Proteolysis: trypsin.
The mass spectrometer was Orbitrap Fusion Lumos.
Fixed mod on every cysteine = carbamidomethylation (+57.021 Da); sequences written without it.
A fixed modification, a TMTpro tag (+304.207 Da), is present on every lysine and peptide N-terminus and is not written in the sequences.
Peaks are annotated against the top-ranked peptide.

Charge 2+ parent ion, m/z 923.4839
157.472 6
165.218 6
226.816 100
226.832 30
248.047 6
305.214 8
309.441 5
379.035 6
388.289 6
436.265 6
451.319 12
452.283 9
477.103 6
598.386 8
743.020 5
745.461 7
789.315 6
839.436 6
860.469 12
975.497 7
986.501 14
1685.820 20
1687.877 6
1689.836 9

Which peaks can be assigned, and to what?
451.319 is y_1 +K | 598.386 is y_2 +F | 860.469 is y_4 +MM | 975.497 is y_5 +D | 452.283 is b_1 +F | 986.501 is b_6 | 305.214 is tag ion

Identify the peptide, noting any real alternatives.
1. FGPHQDMMFK, probability 0.99

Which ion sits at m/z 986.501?
It is b_6 at m/z 986.501: the first 6 residues (FGPHQD), charge 1+.